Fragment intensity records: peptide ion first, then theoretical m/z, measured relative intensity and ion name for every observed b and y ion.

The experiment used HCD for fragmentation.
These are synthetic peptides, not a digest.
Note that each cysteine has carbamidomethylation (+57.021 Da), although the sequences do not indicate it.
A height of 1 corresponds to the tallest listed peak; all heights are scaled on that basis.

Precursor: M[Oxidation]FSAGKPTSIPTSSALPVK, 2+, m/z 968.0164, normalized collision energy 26
147.1128/0.050 (y1)
295.1111/0.170 (b2)
343.2340/0.620 (y3)
382.1431/0.050 (b3)
453.1802/0.100 (b4)
456.3181/0.050 (y4)
510.2017/0.120 (b5)
638.2966/0.320 (b6)
777.4485/0.060 (y16 2+)
796.9031/0.040 (b16 2+)
820.9645/0.210 (y17 2+)
836.3971/0.040 (b8)
899.5197/0.440 (y9)
1036.5132/0.300 (b10)
1099.6357/0.060 (y11)
1297.7362/1.000 (y13)
1592.7988/0.170 (b16)

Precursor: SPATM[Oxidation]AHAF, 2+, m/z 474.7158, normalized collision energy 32
166.0863/0.730 (y1)
185.0921/0.810 (b2)
237.1234/0.240 (y2)
256.1292/0.370 (b3)
356.6578/0.250 (b7 2+)
357.1768/0.090 (b4)
374.1823/0.440 (y3)
431.1998/1.000 (y8 2+)
445.2194/0.240 (y4)
592.2548/0.260 (y5)
693.3025/0.680 (y6)
764.3396/0.730 (y7)
861.3923/0.120 (y8)

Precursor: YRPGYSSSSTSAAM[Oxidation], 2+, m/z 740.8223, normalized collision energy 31
166.0532/1.000 (y1)
237.0903/0.830 (y2)
308.1275/0.150 (y3)
320.1717/0.270 (b2)
395.1595/0.110 (y4)
496.2072/0.040 (y5)
622.7808/0.130 (b12 2+)
637.3093/0.070 (b5)
658.2993/0.060 (b13 2+)
724.3413/0.060 (b6)
811.3734/0.060 (b7)
898.4053/0.060 (b8)
985.4374/0.090 (b9)
1086.4851/0.110 (b10)
1161.4729/0.120 (y12)
1173.5171/0.150 (b11)
1244.5542/0.440 (b12)
1315.5913/0.400 (b13)

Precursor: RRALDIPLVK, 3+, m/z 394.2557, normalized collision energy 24
147.1128/0.340 (y1)
228.6627/0.010 (y4 2+)
246.1812/0.090 (y2)
306.6824/0.290 (b5 2+)
363.2245/0.270 (b6 2+)
411.7509/0.130 (b7 2+)
456.3181/0.040 (y4)
468.2929/1.000 (b8 2+)
517.8271/0.610 (b9 2+)
569.4021/0.040 (y5)
612.3576/0.010 (b5)
935.5785/0.020 (b8)